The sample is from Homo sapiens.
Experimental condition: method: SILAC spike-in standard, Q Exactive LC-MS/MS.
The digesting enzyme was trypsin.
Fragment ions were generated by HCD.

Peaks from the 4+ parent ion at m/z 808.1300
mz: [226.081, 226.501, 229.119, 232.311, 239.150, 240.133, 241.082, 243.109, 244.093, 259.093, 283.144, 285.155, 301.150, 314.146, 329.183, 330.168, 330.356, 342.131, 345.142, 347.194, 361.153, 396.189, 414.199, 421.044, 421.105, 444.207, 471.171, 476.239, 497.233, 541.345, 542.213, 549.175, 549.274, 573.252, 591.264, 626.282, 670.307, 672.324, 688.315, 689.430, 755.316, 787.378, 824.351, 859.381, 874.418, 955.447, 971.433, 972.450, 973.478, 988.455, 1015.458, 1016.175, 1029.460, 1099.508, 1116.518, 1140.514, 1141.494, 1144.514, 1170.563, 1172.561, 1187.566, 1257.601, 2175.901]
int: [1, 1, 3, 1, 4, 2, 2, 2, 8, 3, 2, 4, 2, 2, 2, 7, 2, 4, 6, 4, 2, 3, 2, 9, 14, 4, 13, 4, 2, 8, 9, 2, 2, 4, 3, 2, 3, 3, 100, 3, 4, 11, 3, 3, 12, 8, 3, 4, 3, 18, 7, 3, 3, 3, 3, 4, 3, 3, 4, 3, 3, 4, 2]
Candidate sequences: {"QKQEEESLGQ(+0.98)VTDQVEVNAQNSVPDEEAK": 0.65, "Q(+0.98)KQEEESLGQVTDQVEVNAQNSVPDEEAK": 0.15}
Too few site-determining ions to place the modification firmly.
Precursor neutral mass: 3228.491 Da
What each peak is for the first candidate:
688.315 y6
988.455 y9
471.171 int PDEE
874.418 y8
787.378 y7
542.213 int PDEEA
244.093 int DQ
955.447 b8-17
330.168 y3-17
345.142 int TDQ
444.207 int VTDQ
476.239 y4
347.194 y3
342.131 int PDE
285.155 int VNA
239.150 b2-18
755.316 b6-17
1257.601 b11
1140.514 b10-18
573.252 y5-18
670.307 y6-18
1141.494 b10-17
1187.566 y11
1116.518 y10
591.264 y5
1099.508 y10-17
971.433 y9-17
859.381 b7
259.093 int EE
229.119 int Q(+0.98)V
414.199 int EVNA
240.133 b2-17
497.233 b4-17
241.082 int EE-18
626.282 b5-17
314.146 int NAQ
329.183 y3-18
301.150 int NSV
243.109 int QN